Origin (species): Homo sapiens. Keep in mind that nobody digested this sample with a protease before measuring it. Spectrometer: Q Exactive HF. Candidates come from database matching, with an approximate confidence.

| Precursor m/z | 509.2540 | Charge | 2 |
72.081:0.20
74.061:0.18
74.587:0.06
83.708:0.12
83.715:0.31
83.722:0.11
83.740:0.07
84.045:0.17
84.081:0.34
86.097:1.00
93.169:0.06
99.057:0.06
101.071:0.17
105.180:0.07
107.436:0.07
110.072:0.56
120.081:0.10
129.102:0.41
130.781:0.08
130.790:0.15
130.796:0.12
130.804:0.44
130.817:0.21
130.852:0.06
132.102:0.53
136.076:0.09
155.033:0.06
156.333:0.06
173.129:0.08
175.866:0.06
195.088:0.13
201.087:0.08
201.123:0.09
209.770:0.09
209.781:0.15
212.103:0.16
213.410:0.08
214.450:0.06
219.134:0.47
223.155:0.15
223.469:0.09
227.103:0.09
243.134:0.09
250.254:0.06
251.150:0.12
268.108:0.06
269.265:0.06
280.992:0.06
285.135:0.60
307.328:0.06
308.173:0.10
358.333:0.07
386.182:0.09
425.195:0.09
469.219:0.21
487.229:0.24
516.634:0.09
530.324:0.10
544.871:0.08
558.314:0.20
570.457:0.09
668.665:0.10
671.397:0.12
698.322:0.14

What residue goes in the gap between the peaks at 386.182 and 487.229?
Between the peaks lies a gap of 101.047, matching threonine (T), for which the residue mass is 101.048.

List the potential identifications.
FHTTPNTSL 0.99

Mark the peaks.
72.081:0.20 unassigned
74.061:0.18 immonium T
74.587:0.06 unassigned
83.708:0.12 unassigned
83.715:0.31 unassigned
83.722:0.11 unassigned
83.740:0.07 unassigned
84.045:0.17 unassigned
84.081:0.34 unassigned
86.097:1.00 immonium L/I
93.169:0.06 unassigned
99.057:0.06 unassigned
101.071:0.17 unassigned
105.180:0.07 unassigned
107.436:0.07 unassigned
110.072:0.56 immonium H
120.081:0.10 immonium F
129.102:0.41 unassigned
130.781:0.08 unassigned
130.790:0.15 unassigned
130.796:0.12 unassigned
130.804:0.44 unassigned
130.817:0.21 unassigned
130.852:0.06 unassigned
132.102:0.53 y1+
136.076:0.09 unassigned
155.033:0.06 unassigned
156.333:0.06 unassigned
173.129:0.08 unassigned
175.866:0.06 unassigned
195.088:0.13 unassigned
201.087:0.08 unassigned
201.123:0.09 y2-H2O+
209.770:0.09 unassigned
209.781:0.15 unassigned
212.103:0.16 unassigned
213.410:0.08 unassigned
214.450:0.06 unassigned
219.134:0.47 y2+
223.155:0.15 unassigned
223.469:0.09 unassigned
227.103:0.09 unassigned
243.134:0.09 unassigned
250.254:0.06 unassigned
251.150:0.12 unassigned
268.108:0.06 unassigned
269.265:0.06 unassigned
280.992:0.06 unassigned
285.135:0.60 b2+
307.328:0.06 unassigned
308.173:0.10 unassigned
358.333:0.07 unassigned
386.182:0.09 b3+
425.195:0.09 unassigned
469.219:0.21 b4-H2O+
487.229:0.24 b4+
516.634:0.09 unassigned
530.324:0.10 unassigned
544.871:0.08 unassigned
558.314:0.20 unassigned
570.457:0.09 unassigned
668.665:0.10 unassigned
671.397:0.12 unassigned
698.322:0.14 b6+

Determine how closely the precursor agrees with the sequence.
The m/z should be 509.2536 in theory, so the error is +0.7 ppm.

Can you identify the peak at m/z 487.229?
At m/z 487.229: b4+, corresponding to the first 4 residues (FHTT), charge 1+.

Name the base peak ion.
At m/z 86.097 the ion is immonium L/I, which denotes the immonium ion of leucine or isoleucine.

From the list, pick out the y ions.
y1 and y2.